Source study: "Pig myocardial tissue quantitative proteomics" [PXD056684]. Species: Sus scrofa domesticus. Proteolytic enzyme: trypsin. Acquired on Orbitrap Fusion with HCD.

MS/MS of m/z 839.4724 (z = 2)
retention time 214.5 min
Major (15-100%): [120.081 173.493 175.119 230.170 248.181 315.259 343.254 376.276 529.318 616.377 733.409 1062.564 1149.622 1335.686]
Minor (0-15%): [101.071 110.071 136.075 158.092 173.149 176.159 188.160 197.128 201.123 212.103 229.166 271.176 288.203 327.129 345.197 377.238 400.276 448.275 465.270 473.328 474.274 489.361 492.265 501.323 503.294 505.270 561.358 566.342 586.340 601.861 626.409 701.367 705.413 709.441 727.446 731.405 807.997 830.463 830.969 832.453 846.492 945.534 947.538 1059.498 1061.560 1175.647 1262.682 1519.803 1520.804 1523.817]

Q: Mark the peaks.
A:
m/z 101.071: Imm-Q
m/z 120.081: Imm-F
m/z 158.092: y1-NH3
m/z 175.119: y1
m/z 201.123: LS internal
m/z 230.170: tag ion
m/z 271.176: y2-NH3
m/z 288.203: y2
m/z 315.259: a1
m/z 343.254: b1
m/z 400.276: b2
m/z 501.323: a3
m/z 503.294: y4
m/z 529.318: b3
m/z 586.340: b4
m/z 616.377: y5
m/z 705.413: a5
m/z 731.405: y6
m/z 733.409: b5
m/z 830.463: prec-H2O++
m/z 830.969: prec-H2O++ isotope
m/z 832.453: y7
m/z 846.492: b6
m/z 945.534: y8
m/z 947.538: b7
m/z 1062.564: b8
m/z 1149.622: y10
m/z 1175.647: b9
m/z 1262.682: b10
m/z 1335.686: y12

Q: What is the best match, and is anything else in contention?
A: (tmt)-IGEGFLTDLSQLR - 99%

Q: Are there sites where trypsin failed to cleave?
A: Missed sites: 0.